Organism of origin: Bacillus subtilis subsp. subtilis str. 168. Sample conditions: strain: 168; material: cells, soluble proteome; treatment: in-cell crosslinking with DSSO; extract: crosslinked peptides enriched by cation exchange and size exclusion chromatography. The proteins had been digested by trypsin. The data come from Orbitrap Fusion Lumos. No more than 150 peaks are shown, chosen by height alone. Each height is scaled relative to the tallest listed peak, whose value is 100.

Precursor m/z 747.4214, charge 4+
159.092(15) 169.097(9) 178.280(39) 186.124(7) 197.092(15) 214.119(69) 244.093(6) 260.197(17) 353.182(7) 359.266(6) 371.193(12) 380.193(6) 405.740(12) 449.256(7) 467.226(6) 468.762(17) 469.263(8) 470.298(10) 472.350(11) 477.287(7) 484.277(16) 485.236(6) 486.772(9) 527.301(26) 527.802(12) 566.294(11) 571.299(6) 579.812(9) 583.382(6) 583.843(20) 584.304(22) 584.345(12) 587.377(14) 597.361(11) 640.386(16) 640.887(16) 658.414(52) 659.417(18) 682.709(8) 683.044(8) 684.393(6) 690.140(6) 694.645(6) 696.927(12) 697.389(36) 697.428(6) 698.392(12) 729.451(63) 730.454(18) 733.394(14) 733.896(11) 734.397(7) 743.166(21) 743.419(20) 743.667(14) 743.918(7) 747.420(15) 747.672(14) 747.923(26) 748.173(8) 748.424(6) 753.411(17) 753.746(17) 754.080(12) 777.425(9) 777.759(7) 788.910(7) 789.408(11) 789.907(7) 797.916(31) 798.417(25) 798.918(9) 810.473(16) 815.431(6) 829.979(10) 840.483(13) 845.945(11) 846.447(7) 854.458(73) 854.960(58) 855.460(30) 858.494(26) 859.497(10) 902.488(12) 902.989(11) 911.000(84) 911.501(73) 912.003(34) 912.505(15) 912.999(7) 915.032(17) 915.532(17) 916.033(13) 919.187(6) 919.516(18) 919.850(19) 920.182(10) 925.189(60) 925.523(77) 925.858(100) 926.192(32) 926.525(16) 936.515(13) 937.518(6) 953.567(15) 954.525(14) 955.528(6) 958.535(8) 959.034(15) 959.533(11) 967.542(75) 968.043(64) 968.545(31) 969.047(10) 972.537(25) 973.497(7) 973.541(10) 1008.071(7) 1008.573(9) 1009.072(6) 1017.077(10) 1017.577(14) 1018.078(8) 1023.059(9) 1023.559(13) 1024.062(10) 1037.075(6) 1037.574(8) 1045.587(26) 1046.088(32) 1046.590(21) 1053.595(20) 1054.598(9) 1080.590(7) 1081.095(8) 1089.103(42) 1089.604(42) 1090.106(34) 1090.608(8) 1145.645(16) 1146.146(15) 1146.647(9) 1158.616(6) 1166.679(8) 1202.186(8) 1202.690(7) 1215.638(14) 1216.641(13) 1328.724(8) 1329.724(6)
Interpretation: VNPSSVILSGVLLLEHLGWNEAADLVIK
Estimated confidence: almost certain
Mods: none; Theoretical neutral mass: 2985.6539 Da; Share of listed intensity explained: 83%; Bonds covered: 23 of 27; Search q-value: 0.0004; Order taken from the database: V1-N2, P3-S5, I27-K28
Fragment ions:
260.197	y2
359.266	y3
472.350	y4
587.377	y5
658.414	y6
729.451	y7
858.494	y8
972.537	y9
486.772	y9^2
1158.616	y10
579.812	y10^2
1215.638	y11
1328.724	y12
733.394	y13^2
797.916	y14^2
854.458	y15^2
911.000	y16^2
967.542	y17^2
1017.077	y18^2
1045.587	y19^2
1089.103	y20^2
1145.645	y21^2
1202.186	y22^2
925.189	y26^3
214.119	b2
485.236	b5
584.304	b6
697.389	b7
810.473	b8
954.525	b10
1053.595	b11
1166.679	b12
829.979	b16^2
915.032	b18^2
1008.071	b19^2
840.483	y8-H2O
571.299	y10-NH3^2
788.910	y14-H2O^2
789.408	y14-NH3^2
845.945	y15-NH3^2
902.488	y16-NH3^2
958.535	y17-H2O^2
959.034	y17-NH3^2
1037.075	y19-NH3^2
1080.590	y20-NH3^2
197.092	b2-NH3
380.193	b4-H2O
467.226	b5-H2O
566.294	b6-H2O
936.515	b10-H2O
186.124	a2
926.525	a10
743.166	precursor-NH3^4
747.420	precursor^4
244.093	internal-NE
371.193	internal-PSSV
484.277	internal-PSSVI
597.361	internal-PSSVIL
159.092	imm. W
659.417	y6 iso1
698.392	b7 iso1
730.454	y7 iso1
733.896	y13^2 iso1
734.397	y13^2 iso2
743.419	precursor-NH3^4 iso1
743.667	precursor-NH3^4 iso2
743.918	precursor-NH3^4 iso3
747.672	precursor^4 iso1
747.923	precursor^4 iso2
748.173	precursor^4 iso3
789.907	y14-NH3^2 iso1
798.417	y14^2 iso1
798.918	y14^2 iso2
846.447	y15-NH3^2 iso1
854.960	y15^2 iso1
855.460	y15^2 iso2
859.497	y8 iso1
902.989	y16-NH3^2 iso1
911.501	y16^2 iso1
912.003	y16^2 iso2
912.505	y16^2 iso3
915.532	b18^2 iso1
916.033	b18^2 iso2
925.523	y26^3 iso1
925.858	y26^3 iso2
926.192	y26^3 iso3
937.518	b10-H2O iso1
955.528	b10 iso1
959.533	y17-NH3^2 iso1
968.043	y17^2 iso1
968.545	y17^2 iso2
969.047	y17^2 iso3
973.541	y9 iso1
1008.573	b19^2 iso1
1009.072	b19^2 iso2
1017.577	y18^2 iso1
1018.078	y18^2 iso2
1037.574	y19-NH3^2 iso1
1046.088	y19^2 iso1
1046.590	y19^2 iso2
1054.598	b11 iso1
1081.095	y20-NH3^2 iso1
1089.604	y20^2 iso1
1090.106	y20^2 iso2
1090.608	y20^2 iso3
1146.146	y21^2 iso1
1146.647	y21^2 iso2
1202.690	y22^2 iso1
1216.641	y11 iso1
1329.724	y12 iso1